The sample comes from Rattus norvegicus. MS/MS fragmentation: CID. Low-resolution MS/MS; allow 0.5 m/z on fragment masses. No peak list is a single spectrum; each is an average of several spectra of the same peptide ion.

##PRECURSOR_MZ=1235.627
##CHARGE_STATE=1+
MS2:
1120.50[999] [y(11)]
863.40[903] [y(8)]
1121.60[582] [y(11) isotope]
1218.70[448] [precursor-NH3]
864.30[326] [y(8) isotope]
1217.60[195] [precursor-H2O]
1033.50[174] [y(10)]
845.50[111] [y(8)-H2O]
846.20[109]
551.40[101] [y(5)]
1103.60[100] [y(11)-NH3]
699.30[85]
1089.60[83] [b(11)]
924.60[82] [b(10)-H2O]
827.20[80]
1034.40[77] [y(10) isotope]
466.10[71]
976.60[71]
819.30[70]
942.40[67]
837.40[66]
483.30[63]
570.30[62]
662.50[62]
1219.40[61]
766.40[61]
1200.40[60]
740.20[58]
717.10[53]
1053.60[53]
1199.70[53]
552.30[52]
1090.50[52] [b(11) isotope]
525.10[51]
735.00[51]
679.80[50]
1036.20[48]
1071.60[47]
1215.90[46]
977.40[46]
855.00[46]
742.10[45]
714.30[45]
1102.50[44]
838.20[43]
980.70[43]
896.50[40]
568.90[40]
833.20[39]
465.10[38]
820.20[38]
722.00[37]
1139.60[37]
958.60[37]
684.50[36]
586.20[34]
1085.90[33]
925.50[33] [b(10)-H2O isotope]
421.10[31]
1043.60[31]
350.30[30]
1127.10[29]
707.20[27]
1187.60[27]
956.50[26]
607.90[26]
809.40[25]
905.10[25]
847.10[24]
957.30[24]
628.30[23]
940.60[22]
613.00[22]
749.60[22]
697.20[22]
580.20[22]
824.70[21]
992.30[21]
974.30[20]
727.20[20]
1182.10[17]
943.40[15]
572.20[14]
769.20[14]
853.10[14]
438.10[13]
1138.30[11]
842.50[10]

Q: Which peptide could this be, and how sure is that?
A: DSGLPSQGLSFK
Confidence: confident, 99%
Not ruled out: none

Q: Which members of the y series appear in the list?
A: y5, y8, y10 and y11.

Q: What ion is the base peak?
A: What appears at m/z 1120.50 is y(11), namely the last 11 residues (SGLPSQGLSFK), charge 1+.

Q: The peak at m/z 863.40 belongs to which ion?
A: The peak at m/z 863.40 is the ion y(8), which here means the last 8 residues (PSQGLSFK), charge 1+.